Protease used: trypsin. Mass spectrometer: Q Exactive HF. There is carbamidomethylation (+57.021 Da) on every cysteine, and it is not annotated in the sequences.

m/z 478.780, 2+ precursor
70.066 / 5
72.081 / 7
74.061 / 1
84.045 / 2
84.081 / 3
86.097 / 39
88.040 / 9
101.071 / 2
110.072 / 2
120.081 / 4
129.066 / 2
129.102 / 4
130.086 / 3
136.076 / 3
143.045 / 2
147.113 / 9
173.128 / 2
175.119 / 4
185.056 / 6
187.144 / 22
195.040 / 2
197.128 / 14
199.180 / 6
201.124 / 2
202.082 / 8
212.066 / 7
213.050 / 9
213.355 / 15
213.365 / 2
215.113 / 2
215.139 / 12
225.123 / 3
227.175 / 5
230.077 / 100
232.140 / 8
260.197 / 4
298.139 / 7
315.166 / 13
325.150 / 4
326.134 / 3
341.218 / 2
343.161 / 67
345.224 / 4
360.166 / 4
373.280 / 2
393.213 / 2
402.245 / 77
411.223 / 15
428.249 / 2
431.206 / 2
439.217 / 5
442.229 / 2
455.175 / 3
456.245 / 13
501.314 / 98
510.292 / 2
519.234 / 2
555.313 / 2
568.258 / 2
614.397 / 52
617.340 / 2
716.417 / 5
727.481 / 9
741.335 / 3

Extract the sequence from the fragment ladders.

Taking the precursor at m/z 478.780 with its charge of 2+, we get a neutral mass of 955.545 Da.

y ladder as read from the C-terminus, with water plus a proton (19.018) as the base:
y1 175.119: +156.101 = R
y2 232.140: +57.021 = G
y3 345.224: +113.084 = L/I
y4 402.245: +57.021 = G
y5 501.314: +99.069 = V
y6 614.397: +113.083 = L/I
y7 727.481: +113.084 = L/I
Final y -> MH+: 229.07 = a gap consistent with D + N

Here is the b series, read from the N-terminus and starting from a proton (1.007):
b2 230.077: +229.070 = a gap consistent with D + N
b3 343.161: +113.084 = L/I
b4 456.245: +113.084 = L/I
b5 555.313: +99.068 = V

Result: [gap 229.070]LLVGLGR, incomplete where a mass is shown. Read L as L or I.

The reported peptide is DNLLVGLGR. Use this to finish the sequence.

- DN: calculated 229.070, observed 229.070
Peptide mass: 955.545 Da (calculated).

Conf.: confident, 99%
Ions assigned: V immonium (72.08); L/I immonium (86.10); a1 (88.04); y1 (175.12); int LL-CO (199.18); a2 (202.08); b2-H2O (212.07); b2-NH3 (213.05); y2-NH3 (215.11); int LL (227.18); b2 (230.08); y2 (232.14); a3 (315.17); b3-H2O (325.15); b3-NH3 (326.13); int NLL (341.22); b3 (343.16); y3 (345.22); y4 (402.25); a4 (428.25); b4-NH3 (439.22); b4 (456.25); y5 (501.31); b5 (555.31); y6 (614.40); y7 (727.48)